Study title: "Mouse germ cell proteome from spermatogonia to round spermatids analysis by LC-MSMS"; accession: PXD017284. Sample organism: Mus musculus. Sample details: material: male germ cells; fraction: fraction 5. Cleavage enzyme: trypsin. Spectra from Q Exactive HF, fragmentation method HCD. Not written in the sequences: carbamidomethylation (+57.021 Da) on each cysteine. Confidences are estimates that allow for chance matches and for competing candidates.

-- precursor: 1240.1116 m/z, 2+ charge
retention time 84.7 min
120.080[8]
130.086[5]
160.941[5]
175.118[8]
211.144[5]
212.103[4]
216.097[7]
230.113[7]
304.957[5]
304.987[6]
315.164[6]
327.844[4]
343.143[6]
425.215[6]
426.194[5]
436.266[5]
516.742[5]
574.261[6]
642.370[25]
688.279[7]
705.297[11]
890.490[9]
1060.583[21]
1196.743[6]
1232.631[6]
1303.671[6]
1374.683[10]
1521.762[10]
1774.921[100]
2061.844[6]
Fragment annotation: 120.080 -> Imm-F; 175.118 -> y1+; 211.144 -> internal PL; 212.103 -> internal QT-H2O; 216.097 -> internal TN; 230.113 -> internal QT; 315.164 -> internal TNV; 642.370 -> y5+; 688.279 -> b6-NH3+; 705.297 -> b6+; 890.490 -> y7+; 1060.583 -> y9+; 1232.631 -> y11+; 1303.671 -> y12+; 1374.683 -> y13+; 1521.762 -> y14+; 1774.921 -> y17+
Possible peptides:
- MMQTNVPGVFAAGDAVTFPLAWR - very likely, 90%
Modified residues: none
Molecular formula: C113H171N29O30S2
Monoisotopic mass: 2478.2188 Da
Bond coverage: 9 of 22
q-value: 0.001
Order taken from the database: M1-V6, P7-V9, G13-D14, A15-V16, T17-F18, P19-W22